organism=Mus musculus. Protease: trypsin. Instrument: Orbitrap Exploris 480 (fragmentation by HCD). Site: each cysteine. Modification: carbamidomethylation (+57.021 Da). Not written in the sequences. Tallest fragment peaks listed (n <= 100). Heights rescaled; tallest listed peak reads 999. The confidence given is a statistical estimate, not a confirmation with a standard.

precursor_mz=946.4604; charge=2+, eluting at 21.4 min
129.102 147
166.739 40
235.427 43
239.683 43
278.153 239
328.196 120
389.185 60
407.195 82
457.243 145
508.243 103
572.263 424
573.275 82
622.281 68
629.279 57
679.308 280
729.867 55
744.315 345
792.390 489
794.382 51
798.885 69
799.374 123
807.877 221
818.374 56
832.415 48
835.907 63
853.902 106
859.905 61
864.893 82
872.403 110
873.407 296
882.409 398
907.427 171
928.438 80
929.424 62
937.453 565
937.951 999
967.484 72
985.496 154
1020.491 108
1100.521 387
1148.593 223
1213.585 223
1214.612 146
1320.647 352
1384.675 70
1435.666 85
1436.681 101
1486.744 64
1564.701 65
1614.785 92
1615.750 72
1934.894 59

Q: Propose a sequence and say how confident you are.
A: KGAAEDGDKLDIGNTEMK (99%)

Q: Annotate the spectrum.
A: 129.102 y1-18, 278.153 y2, 328.196 b4, 389.185 y3-18, 407.195 y3, 457.243 b5, 508.243 y4, 572.263 b6, 622.281 y5, 629.279 b7, 679.308 y6, 744.315 b8, 792.390 y7, 798.885 b16-18^2, 799.374 b16-17^2, 807.877 b16^2, 818.374 y15^2, 853.902 y16^2, 864.893 b17-17^2, 872.403 b9, 873.407 b17^2, 882.409 y17^2, 907.427 y8, 937.453 precursor-18^2, 937.951 precursor-17^2, 967.484 b10-18, 985.496 b10, 1020.491 y9, 1100.521 b11, 1148.593 y10, 1213.585 b12, 1320.647 y12, 1384.675 b14, 1435.666 y13, 1436.681 y13 13C, 1564.701 y14, 1614.785 b16

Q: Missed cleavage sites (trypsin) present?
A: 2, after K1 and K9.

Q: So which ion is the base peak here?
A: The peak at m/z 937.951 is assigned to precursor-17^2, which represents the whole peptide after loss of ammonia.